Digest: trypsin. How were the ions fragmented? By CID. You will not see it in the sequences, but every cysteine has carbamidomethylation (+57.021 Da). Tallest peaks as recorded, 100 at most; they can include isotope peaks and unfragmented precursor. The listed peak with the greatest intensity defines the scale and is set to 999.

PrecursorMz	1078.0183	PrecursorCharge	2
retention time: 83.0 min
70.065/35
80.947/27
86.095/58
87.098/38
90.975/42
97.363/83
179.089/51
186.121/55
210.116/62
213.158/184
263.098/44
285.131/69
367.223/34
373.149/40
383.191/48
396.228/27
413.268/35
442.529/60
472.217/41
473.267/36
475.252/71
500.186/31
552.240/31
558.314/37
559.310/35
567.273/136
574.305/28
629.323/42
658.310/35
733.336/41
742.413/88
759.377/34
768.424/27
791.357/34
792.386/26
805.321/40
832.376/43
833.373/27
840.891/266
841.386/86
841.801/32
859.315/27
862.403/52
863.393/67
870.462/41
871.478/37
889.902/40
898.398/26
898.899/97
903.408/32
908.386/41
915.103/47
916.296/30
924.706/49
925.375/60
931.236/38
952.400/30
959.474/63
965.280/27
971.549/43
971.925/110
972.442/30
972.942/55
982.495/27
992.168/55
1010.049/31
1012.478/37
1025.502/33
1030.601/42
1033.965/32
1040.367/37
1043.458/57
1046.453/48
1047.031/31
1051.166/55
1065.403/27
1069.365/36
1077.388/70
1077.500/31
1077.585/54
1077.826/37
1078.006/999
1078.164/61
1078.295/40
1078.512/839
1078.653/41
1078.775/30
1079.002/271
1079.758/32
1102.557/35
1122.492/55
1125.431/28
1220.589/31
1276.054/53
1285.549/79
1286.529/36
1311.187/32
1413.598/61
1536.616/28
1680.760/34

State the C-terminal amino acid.
That is lysine (K).

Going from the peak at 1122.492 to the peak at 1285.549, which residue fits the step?
The step is 163.057; tyrosine (Y) has residue mass 163.063 and matches it.

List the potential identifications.
VIFDPAVQYMEASHSEFGK 99%

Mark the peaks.
1078.006	parent²⁺
1078.512	parent²⁺ M+1
840.891	y15²⁺
213.158	b2
567.273	y5
971.925	y17²⁺
742.413	b7
841.386	y15²⁺ M+1
1285.549	y11
475.252	b4
1413.598	y12
86.095	immonium L/I
186.121	y2-H2O
1122.492	y10
862.403	y8
383.191	internal DPAV
832.376	y15-NH3²⁺
870.462	b8
889.902	y16-NH3²⁺
70.065	immonium P
791.357	y7
1680.760	y15
898.398	y16²⁺